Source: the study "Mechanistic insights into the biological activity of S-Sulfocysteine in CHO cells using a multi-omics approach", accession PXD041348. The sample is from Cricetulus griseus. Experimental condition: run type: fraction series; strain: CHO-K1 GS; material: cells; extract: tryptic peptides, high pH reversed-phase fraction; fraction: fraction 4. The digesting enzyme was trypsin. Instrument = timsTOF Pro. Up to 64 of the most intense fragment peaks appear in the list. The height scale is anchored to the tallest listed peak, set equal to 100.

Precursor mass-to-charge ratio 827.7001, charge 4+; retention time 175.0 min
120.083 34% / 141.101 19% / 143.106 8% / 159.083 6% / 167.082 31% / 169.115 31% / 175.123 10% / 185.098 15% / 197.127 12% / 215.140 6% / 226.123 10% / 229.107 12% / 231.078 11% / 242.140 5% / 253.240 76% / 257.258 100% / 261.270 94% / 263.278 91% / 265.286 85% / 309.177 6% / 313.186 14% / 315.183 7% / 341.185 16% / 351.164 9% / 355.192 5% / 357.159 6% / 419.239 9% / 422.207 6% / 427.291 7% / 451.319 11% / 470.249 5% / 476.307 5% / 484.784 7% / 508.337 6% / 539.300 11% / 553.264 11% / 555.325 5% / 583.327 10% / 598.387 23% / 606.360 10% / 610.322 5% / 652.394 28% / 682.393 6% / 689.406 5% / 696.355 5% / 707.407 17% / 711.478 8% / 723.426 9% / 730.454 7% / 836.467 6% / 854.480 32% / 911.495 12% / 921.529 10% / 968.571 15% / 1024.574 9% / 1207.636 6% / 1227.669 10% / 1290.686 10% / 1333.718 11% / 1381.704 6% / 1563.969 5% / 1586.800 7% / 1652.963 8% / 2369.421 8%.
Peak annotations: 167.082 b2-H2O, 351.164 b4-H2O, 422.207 b5-H2O, 451.319 y1, 508.337 y2, 652.394 y4, 723.426 y5, 836.467 y6-H2O, 854.480 y6, 911.495 y7, 1024.574 y8
Sequence: (+42.01)-AAPSAPAELQASGAPQLPVC(+57.02)LLVLGMAGSGK(+304.21)
Match probability: 0.60
Runners-up: anything else 0.40